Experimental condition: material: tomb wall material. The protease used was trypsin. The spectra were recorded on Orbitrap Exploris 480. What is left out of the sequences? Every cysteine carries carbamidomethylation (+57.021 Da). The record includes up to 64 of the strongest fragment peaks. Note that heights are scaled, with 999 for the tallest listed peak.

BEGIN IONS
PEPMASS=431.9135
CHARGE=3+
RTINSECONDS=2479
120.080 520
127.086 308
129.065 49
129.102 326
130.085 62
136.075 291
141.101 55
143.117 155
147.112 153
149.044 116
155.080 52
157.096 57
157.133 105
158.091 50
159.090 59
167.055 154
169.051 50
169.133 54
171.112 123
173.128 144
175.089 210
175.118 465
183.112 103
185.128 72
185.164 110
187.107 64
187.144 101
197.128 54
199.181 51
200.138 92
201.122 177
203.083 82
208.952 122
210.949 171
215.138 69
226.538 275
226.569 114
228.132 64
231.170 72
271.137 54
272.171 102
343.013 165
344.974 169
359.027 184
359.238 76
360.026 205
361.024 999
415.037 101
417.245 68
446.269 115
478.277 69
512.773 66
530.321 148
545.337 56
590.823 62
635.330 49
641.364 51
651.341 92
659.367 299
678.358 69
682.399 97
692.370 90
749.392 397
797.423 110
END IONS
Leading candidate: LGVNIDHVATVR, 99%
Elemental formula: C56H96N18O17
Mass error: -1.1 ppm
Matched intensity: 18%
What each peak is:
- y1, 175.118
- b7, 749.392
- a2, 143.117
- b2, 171.112
- y4, 446.269
- y7, 797.423
- y6, 682.399
- y9^2, 512.773
- y11^2, 590.823
- y5, 545.337
- y1-17, 158.091